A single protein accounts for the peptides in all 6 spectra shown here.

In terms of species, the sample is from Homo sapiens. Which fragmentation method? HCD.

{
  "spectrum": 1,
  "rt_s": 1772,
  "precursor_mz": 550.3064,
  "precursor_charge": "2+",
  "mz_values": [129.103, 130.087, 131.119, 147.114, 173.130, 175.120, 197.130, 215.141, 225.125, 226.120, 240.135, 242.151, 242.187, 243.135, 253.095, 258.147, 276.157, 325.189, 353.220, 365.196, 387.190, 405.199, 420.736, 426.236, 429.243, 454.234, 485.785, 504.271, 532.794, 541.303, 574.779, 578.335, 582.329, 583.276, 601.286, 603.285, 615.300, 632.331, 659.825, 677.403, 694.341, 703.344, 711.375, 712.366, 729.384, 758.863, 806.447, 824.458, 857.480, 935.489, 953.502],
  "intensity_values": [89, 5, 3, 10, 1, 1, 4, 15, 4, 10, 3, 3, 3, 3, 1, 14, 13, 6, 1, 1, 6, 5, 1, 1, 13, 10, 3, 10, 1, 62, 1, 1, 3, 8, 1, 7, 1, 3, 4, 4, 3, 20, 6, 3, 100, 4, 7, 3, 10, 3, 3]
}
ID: ELKPQVEEK, 99%
Identified fragments: [(129.103, "y1-H2O"), (130.087, "y1-NH3"), (147.114, "y1"), (215.141, "a2"), (225.125, "b2-H2O"), (226.120, "PQ internal"), (242.187, "LK internal"), (243.135, "b2"), (258.147, "y2-H2O"), (276.157, "y2"), (325.189, "PQV internal"), (353.220, "b3-H2O"), (365.196, "y6 2+"), (387.190, "y3-H2O"), (405.199, "y3"), (429.243, "y7 2+"), (454.234, "PQVE internal"), (485.785, "y8 2+"), (504.271, "y4"), (541.303, "parent-H2O 2+"), (578.335, "b5-H2O"), (583.276, "PQVEE internal"), (615.300, "y5-NH3"), (632.331, "y5"), (677.403, "b6-H2O"), (711.375, "y6-H2O"), (729.384, "y6"), (806.447, "b7-H2O"), (824.458, "b7"), (857.480, "y7"), (935.489, "b8-H2O"), (953.502, "b8")]

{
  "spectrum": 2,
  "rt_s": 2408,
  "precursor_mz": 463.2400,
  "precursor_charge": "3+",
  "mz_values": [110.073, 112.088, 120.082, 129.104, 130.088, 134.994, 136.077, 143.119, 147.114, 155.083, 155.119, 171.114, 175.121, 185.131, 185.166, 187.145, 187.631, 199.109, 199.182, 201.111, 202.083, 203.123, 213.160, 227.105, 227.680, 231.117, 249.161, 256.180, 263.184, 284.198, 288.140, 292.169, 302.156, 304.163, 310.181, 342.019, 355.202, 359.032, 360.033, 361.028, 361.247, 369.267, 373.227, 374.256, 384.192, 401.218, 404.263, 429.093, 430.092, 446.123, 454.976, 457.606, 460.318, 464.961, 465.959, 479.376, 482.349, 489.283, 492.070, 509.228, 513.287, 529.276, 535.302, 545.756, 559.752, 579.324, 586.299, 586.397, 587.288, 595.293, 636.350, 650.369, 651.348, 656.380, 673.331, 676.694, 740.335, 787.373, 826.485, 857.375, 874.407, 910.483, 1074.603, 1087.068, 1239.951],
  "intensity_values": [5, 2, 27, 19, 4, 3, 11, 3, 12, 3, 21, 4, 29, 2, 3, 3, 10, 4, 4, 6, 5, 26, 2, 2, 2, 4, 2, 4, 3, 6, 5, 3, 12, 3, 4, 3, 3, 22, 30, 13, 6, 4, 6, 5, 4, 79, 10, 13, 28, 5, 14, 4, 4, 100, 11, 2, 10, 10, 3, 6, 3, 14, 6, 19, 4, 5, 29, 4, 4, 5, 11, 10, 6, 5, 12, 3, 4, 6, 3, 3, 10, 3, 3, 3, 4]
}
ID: VMGLLSNSGQPER, 99%
Identified fragments: [(112.088, "imm. R-NH3"), (175.121, "y1"), (201.111, "y3 2+"), (203.123, "a2"), (231.117, "b2"), (284.198, "GLL internal"), (288.140, "b3"), (302.156, "MGL internal"), (304.163, "y2"), (384.192, "y3-NH3"), (529.276, "y4"), (586.299, "y5"), (673.331, "y6"), (787.373, "y7"), (857.375, "y8-NH3"), (874.407, "y8")]

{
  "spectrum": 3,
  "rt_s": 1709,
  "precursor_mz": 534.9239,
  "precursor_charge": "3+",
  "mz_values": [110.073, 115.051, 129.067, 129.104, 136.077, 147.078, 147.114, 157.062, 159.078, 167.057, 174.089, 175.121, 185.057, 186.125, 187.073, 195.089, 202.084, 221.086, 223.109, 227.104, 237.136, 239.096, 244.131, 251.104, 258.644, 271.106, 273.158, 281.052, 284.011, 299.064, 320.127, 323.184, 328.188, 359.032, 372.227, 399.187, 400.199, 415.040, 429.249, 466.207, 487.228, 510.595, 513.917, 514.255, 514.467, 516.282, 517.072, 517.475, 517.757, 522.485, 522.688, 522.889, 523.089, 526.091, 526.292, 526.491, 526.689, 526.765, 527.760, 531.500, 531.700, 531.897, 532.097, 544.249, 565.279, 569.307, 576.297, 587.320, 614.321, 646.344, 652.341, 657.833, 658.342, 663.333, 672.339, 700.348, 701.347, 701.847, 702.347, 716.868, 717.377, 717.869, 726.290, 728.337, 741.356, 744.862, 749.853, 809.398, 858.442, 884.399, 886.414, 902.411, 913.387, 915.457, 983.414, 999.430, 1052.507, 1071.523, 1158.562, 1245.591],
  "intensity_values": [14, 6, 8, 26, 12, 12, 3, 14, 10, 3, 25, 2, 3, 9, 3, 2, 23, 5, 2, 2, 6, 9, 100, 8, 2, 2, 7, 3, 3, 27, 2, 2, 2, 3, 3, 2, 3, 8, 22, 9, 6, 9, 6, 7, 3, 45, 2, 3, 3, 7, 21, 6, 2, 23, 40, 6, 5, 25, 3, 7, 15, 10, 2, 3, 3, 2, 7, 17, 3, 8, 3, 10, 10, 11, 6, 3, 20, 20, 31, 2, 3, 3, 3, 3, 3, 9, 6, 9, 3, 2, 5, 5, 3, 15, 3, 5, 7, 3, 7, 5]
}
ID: NSSYVHGGVDASGKPQ, 99%
Identified fragments: [(110.073, "imm. H"), (115.051, "GG internal"), (129.067, "y1-H2O"), (136.077, "imm. Y"), (147.078, "y1"), (159.078, "AS internal"), (174.089, "a2"), (185.057, "b2-NH3"), (186.125, "GK internal"), (187.073, "DA internal"), (195.089, "HG internal"), (202.084, "b2"), (223.109, "SY-CO internal"), (227.104, "y2-NH3"), (237.136, "VH internal"), (244.131, "y2"), (251.104, "SY internal"), (258.644, "y5 2+"), (271.106, "b3-H2O"), (273.158, "SGK internal"), (372.227, "y3"), (400.199, "YVH internal"), (429.249, "y4"), (516.282, "y5"), (517.757, "y11-H2O 2+"), (526.765, "y11 2+"), (544.249, "b11 2+"), (569.307, "y6-H2O"), (576.297, "y12 2+"), (587.320, "y6"), (657.833, "y13 2+"), (701.347, "y14 2+"), (701.847, "y14 2+ 13C"), (702.347, "y7"), (744.862, "y15 2+"), (858.442, "y9"), (884.399, "b9-NH3"), (915.457, "y10"), (999.430, "b10-NH3")]

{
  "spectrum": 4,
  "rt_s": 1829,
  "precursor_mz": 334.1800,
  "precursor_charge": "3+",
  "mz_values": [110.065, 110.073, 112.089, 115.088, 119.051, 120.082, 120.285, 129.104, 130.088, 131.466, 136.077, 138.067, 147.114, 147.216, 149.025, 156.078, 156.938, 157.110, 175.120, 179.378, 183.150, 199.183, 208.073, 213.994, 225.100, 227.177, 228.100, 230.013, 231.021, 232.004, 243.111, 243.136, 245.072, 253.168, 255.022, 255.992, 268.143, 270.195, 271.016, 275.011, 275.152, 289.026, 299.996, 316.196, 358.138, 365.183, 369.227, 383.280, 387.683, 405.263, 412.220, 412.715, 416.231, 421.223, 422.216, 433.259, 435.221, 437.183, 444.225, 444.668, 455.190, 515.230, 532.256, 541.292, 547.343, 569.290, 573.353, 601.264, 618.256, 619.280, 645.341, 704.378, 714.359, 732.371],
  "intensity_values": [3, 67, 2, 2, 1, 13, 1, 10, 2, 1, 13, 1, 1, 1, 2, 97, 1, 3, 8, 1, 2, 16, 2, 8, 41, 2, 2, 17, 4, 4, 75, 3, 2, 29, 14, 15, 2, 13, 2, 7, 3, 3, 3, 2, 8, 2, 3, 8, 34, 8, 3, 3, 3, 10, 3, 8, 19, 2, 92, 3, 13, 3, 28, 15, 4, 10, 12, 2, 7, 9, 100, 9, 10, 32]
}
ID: IIRYPDSH, 99%
Identified fragments: [(110.073, "imm. H"), (112.089, "imm. R-NH3"), (136.077, "imm. Y"), (138.067, "y1-H2O"), (156.078, "y1"), (199.183, "a2"), (225.100, "y2-H2O"), (227.177, "b2"), (228.100, "y4 2+"), (243.111, "y2"), (270.195, "IR internal"), (358.138, "y3"), (383.280, "b3"), (387.683, "y6 2+"), (433.259, "IRY internal"), (435.221, "y7-H2O 2+"), (437.183, "y4-H2O"), (444.225, "y7 2+"), (455.190, "y4"), (532.256, "RYPD internal"), (618.256, "y5")]

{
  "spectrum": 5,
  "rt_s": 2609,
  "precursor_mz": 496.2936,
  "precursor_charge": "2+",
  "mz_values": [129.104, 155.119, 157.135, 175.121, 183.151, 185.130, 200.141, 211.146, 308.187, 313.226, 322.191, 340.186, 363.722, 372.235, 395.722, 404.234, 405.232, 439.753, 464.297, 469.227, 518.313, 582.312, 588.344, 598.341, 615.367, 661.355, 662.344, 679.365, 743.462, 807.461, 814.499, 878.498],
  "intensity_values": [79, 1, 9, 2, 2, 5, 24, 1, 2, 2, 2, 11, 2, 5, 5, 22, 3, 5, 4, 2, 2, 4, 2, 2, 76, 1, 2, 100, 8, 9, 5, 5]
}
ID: IAKPIM[Oxidation]FR, 99%
Identified fragments: [(157.135, "a2"), (175.121, "y1"), (183.151, "PI-CO internal"), (185.130, "b2"), (200.141, "AK internal"), (211.146, "PI internal"), (308.187, "y5-CH4SO 2+"), (313.226, "b3"), (322.191, "y2"), (340.186, "y5 2+"), (372.235, "y6-CH4SO 2+"), (395.722, "y6-NH3 2+"), (404.234, "y6 2+"), (439.753, "y7 2+"), (464.297, "parent-CH4SO 2+"), (469.227, "y3"), (518.313, "y4-CH4SO"), (582.312, "y4"), (615.367, "y5-CH4SO"), (662.344, "y5-NH3"), (679.365, "y5"), (743.462, "y6-CH4SO"), (807.461, "y6"), (814.499, "y7-CH4SO"), (878.498, "y7")]

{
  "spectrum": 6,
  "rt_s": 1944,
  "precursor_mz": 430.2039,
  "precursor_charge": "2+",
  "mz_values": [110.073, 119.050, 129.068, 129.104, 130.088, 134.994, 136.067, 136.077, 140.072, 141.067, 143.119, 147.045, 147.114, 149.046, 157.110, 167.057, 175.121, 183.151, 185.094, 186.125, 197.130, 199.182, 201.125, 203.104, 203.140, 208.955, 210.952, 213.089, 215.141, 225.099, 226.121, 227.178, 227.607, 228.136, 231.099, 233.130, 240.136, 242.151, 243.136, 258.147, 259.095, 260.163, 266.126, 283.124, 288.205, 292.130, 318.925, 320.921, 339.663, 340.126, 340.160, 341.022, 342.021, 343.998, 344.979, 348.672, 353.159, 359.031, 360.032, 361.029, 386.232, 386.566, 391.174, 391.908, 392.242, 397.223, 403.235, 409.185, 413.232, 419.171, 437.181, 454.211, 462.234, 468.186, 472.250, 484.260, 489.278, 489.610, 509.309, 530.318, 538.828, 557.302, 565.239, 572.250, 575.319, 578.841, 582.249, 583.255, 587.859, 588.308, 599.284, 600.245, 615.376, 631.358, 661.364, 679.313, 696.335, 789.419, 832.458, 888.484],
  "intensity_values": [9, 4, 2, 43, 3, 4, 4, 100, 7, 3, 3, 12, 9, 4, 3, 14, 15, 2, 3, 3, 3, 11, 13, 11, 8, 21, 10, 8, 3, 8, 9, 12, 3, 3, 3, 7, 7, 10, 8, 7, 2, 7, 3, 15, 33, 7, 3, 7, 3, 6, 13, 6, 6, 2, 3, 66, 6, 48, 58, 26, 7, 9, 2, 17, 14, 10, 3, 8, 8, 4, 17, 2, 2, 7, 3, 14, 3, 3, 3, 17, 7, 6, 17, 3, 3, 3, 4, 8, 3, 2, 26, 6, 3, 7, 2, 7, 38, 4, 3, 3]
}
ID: YPDSHQL, 99%
Identified fragments: [(110.073, "imm. H"), (136.077, "imm. Y"), (233.130, "a2"), (242.151, "y2-H2O"), (243.136, "y2-NH3"), (260.163, "y2"), (339.663, "y6-H2O 2+"), (340.126, "DSH internal"), (340.160, "y6-NH3 2+"), (348.672, "y6 2+"), (353.159, "SHQ internal"), (397.223, "y3"), (437.181, "PDSH internal"), (468.186, "DSHQ internal"), (484.260, "y4"), (565.239, "PDSHQ internal"), (572.250, "a5"), (599.284, "y5"), (600.245, "b5"), (679.313, "y6-NH3"), (696.335, "y6")]

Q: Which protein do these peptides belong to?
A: Ras GTPase-activating protein-binding protein 2 (G3BP2, Q9UN86).

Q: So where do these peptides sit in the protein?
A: NSSYVHGGVDASGKPQ (37-52), VMGLLSNSGQPER (94-106), ELKPQVEEK (208-216), IIRYPDSH (324-331), YPDSHQL (327-333), IAKPIMFR (390-397).

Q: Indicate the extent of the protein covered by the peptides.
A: 12% coverage, from 56 of 482 residues.